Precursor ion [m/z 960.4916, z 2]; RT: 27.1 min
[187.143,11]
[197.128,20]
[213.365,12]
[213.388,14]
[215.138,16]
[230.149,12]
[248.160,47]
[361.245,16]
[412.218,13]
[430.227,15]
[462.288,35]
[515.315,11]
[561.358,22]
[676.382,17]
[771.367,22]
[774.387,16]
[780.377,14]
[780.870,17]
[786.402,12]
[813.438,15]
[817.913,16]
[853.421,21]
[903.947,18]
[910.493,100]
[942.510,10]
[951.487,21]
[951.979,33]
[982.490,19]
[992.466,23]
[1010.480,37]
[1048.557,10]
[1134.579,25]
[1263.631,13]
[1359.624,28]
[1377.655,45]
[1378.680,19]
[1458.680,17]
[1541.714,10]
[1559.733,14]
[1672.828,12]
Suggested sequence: ITASGINESHPHDVTITK (confident, 99%)
Mods: none | Elemental formula: C82H134N24O29 | Matched intensity: 89% | Backbone bonds with an ion: 15 of 17 | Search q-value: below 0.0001 | Residues the ladder does not order: S9-H10, T17-K18
Marked peaks: 187.143: a2 | 197.128: b2-H2O | 215.138: b2 | 230.149: y2-H2O | 248.160: y2 | 361.245: y3 | 412.218: b5-H2O | 430.227: b5 | 462.288: y4 | 561.358: y5 | 676.382: y6 | 771.367: b15-H2O++ | 774.387: y14++ | 780.377: b15++ | 786.402: b8 | 813.438: y7 | 817.913: y15++ | 853.421: y16++ | 903.947: y17++ | 910.493: y8 | 951.487: precursor-H2O++ | 951.979: precursor-NH3++ | 982.490: a10 | 992.466: b10-H2O | 1010.480: b10 | 1134.579: y10 | 1263.631: y11 | 1359.624: b13 | 1377.655: y12 | 1458.680: b14 | 1541.714: b15-H2O | 1559.733: b15 | 1672.828: b16

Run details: This one is from Maribacter sp. MAR_2009_72. Sample details: strain: MAR_2009_72 (DSM 29384); material: cells; medium: HaHa_100V with 0.3 g/L casamino acids; treatment: galactose; dose: 2 g/L; time: harvest at OD600 0.25. The peptides result from digestion with trypsin. Data were collected with HCD fragmentation on Q Exactive HF.